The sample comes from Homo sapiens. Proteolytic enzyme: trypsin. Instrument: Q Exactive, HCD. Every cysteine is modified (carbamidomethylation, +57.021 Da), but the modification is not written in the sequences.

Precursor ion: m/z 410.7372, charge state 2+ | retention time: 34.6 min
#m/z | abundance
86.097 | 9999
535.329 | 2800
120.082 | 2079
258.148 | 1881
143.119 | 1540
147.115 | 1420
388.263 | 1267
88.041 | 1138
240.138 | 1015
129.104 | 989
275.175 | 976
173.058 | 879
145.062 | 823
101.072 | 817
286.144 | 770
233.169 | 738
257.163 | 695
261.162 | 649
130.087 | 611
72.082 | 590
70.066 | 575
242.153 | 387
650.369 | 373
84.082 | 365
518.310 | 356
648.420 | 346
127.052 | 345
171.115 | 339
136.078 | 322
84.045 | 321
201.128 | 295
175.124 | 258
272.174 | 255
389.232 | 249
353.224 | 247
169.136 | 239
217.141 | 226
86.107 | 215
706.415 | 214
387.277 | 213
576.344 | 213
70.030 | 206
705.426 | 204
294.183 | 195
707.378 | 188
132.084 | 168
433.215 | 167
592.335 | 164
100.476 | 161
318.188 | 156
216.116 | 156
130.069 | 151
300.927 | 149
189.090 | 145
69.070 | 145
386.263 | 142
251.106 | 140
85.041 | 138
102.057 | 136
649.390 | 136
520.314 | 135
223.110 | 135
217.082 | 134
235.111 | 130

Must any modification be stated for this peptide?
Negative.

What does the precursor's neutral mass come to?
From (m/z − 1.00728) × 2 we get 819.460 Da.

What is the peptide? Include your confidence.
DGLFLQK 0.99

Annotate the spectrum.
y1 147.115 | y2 275.175 | y3 388.263 | y4 535.329 | y5 648.420 | y6 2+ 353.224 | b2 173.058 | b3 286.144 | b4 433.215 | y1-H2O 129.104 | y1-NH3 130.087 | y2-H2O 257.163 | y4-NH3 518.310 | a1 88.041 | a2 145.062 | a3 258.148 | int(GL-CO) 143.119 | int(GL) 171.115 | int(LF-CO) 233.169 | int(LQ) 242.153 | int(LF) 261.162 | int(GLF) 318.188 | imm Q-NH3 84.045 | imm K-NH3 84.082 | imm L/I 86.097 | imm Q 101.072 | imm F 120.082

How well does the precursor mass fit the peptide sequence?
The calculated m/z comes out at 410.7318, for an error of +13.1 ppm.